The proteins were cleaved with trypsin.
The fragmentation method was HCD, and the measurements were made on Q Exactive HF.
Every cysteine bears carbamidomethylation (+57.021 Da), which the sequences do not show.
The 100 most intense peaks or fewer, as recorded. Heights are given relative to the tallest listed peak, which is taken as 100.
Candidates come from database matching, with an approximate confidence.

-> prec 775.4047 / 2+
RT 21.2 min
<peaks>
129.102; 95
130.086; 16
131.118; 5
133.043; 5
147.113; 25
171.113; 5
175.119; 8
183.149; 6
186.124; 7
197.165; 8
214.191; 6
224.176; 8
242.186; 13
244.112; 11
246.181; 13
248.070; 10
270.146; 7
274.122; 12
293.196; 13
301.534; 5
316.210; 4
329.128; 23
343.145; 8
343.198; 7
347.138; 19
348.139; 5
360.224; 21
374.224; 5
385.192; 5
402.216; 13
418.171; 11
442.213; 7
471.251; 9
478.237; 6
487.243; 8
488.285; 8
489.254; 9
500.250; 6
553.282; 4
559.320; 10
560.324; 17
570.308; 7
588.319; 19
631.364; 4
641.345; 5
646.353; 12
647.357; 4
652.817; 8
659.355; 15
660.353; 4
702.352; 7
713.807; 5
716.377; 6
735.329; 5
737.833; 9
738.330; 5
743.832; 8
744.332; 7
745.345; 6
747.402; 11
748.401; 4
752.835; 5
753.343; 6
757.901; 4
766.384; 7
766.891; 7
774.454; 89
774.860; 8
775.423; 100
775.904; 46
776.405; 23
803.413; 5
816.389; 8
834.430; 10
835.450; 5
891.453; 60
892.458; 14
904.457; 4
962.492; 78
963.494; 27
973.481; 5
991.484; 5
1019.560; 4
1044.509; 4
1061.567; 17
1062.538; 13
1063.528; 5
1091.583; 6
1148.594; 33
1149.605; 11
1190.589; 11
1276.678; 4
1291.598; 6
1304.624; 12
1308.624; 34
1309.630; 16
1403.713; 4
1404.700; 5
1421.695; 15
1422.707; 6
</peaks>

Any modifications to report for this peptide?
No modifications to list.

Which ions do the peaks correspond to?
147.113 → y1
246.181 → y2
360.224 → y3
488.285 → y4
559.320 → y5
646.353 → y6
747.402 → y7
834.430 → y8
891.453 → y9
962.492 → y10
1061.567 → y11
1148.594 → y12
1308.624 → y13
1421.695 → y14
242.186 → b2
402.216 → b3
489.254 → b4
588.319 → b5
659.355 → b6
716.377 → b7
803.413 → b8
904.457 → b9
991.484 → b10
1062.538 → b11
1190.589 → b12
1304.624 → b13
652.817 → b13++
1403.713 → b14
702.352 → b14++
129.102 → y1-H2O
130.086 → y1-NH3
343.198 → y3-NH3
471.251 → y4-NH3
1291.598 → y13-NH3
224.176 → b2-H2O
385.192 → b3-NH3
570.308 → b5-H2O
641.345 → b6-H2O
973.481 → b10-H2O
487.243 → b10-H2O++
1044.509 → b11-H2O
214.191 → a2
374.224 → a3
560.324 → a5
631.364 → a6
963.494 → a10
171.113 → internal VA
248.070 → internal CS
274.122 → internal LC
329.128 → internal CSV-H2O
347.138 → internal CSV
133.043 → immonium C(cam)
348.139 → internal CSV 13C
647.357 → y6 13C
660.353 → b6 13C
748.401 → y7 13C
892.458 → y9 13C
1149.605 → y12 13C
1309.630 → y13 13C
1422.707 → y14 13C

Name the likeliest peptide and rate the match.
{"KLCSVAGSTSAQNVK": "high"}

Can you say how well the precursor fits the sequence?
Against the calculated m/z of 775.4038, the error is +1.2 ppm.

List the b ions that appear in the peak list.
b2, b3, b4, b5, b6, b7, b8, b9, b10, b11, b12, b13 and b14.

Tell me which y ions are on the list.
y1, y2, y3, y4, y5, y6, y7, y8, y9, y10, y11, y12, y13 and y14.

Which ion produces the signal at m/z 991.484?
You are looking at b10 at m/z 991.484, which corresponds to the first 10 residues (KLCSVAGSTS), charge 1+.